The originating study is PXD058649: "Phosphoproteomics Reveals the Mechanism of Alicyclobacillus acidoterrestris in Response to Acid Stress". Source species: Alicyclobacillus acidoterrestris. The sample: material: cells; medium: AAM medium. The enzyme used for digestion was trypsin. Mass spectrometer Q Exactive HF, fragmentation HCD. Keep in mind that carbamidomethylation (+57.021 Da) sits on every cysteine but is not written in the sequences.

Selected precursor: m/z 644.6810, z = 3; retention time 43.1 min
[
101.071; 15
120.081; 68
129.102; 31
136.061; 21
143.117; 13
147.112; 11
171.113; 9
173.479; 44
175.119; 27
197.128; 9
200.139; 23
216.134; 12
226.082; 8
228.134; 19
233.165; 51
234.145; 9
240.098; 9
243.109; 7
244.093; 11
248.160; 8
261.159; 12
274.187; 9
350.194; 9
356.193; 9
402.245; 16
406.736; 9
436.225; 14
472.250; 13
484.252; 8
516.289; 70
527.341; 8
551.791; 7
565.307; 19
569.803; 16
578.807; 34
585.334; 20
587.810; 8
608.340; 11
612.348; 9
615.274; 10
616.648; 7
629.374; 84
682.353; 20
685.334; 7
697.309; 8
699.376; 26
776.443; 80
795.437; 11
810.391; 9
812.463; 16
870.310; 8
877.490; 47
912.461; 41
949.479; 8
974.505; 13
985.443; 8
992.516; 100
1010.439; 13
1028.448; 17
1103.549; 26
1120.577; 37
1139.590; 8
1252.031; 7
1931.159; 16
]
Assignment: SKQQINIQDTFLNQVR, 0.99
Mods: none
Chemical formula: C83H138N26O27
Intensity explained: 70%
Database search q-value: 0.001
Species: Alicyclobacillus acidoterrestris
Measured neutral mass: 1931.021 Da
Ion assignments:
[
101.071; 15 Q immonium
120.081; 68 F immonium
129.102; 31 unassigned
136.061; 21 unassigned
143.117; 13 unassigned
147.112; 11 unassigned
171.113; 9 unassigned
173.479; 44 unassigned
175.119; 27 y1
197.128; 9 unassigned
200.139; 23 int(IN-28)
216.134; 12 b2
226.082; 8 unassigned
228.134; 19 int(IN)
233.165; 51 int(FL-28)
234.145; 9 unassigned
240.098; 9 unassigned
243.109; 7 int(NQ)
244.093; 11 int(QD)
248.160; 8 unassigned
261.159; 12 int(FL)
274.187; 9 y2
350.194; 9 b6^2+
356.193; 9 int(QIN)
402.245; 16 y3
406.736; 9 b7^2+
436.225; 14 unassigned
472.250; 13 b4
484.252; 8 int(QQIN)
516.289; 70 y4
527.341; 8 unassigned
551.791; 7 y9-18^2+
565.307; 19 unassigned
569.803; 16 b10-18^2+
578.807; 34 b10^2+
585.334; 20 b5
587.810; 8 unassigned
608.340; 11 unassigned
612.348; 9 y5-17
615.274; 10 unassigned
616.648; 7 unassigned
629.374; 84 y5
682.353; 20 b6-17
685.334; 7 unassigned
697.309; 8 unassigned
699.376; 26 b6
776.443; 80 y6
795.437; 11 b7-17
810.391; 9 unassigned
812.463; 16 b7
870.310; 8 unassigned
877.490; 47 y7
912.461; 41 unassigned
949.479; 8 unassigned
974.505; 13 y8-18
985.443; 8 unassigned
992.516; 100 y8
1010.439; 13 unassigned
1028.448; 17 unassigned
1103.549; 26 y9-17
1120.577; 37 y9
1139.590; 8 unassigned
1252.031; 7 unassigned
1931.159; 16 unassigned
]